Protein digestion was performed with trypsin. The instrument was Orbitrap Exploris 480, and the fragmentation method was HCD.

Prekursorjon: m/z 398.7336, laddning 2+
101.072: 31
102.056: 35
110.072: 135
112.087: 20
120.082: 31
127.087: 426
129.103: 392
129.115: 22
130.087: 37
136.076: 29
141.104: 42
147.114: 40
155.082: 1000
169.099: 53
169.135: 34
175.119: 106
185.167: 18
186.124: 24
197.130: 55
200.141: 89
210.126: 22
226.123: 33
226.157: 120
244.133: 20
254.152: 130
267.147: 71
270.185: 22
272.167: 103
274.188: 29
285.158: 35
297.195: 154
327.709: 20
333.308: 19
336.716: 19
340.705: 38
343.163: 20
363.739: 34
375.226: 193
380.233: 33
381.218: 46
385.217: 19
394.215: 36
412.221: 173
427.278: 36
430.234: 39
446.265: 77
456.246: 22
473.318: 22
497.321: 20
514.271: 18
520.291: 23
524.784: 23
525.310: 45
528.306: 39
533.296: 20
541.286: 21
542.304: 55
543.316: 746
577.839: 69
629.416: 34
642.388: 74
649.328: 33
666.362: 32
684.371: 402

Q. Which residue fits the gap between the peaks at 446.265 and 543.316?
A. The separation is 97.051, consistent with proline (P) at residue mass 97.053.

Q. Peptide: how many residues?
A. The peptide has 8 residues.

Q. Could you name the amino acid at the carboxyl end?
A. L/I (leucine or isoleucine).

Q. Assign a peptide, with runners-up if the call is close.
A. GPVPAKDL (prob. 0.95)

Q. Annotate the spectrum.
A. {"375.226": "y3", "446.265": "y4", "543.316": "y5", "642.388": "y6", "155.082": "b2", "254.152": "b3", "525.310": "y5-H2O", "127.087": "a2", "226.157": "a3", "141.104": "internal PA-CO", "169.099": "internal PA", "169.135": "internal PV-CO", "197.130": "internal PV", "200.141": "internal AK", "297.195": "internal PAK", "412.221": "internal PAKD"}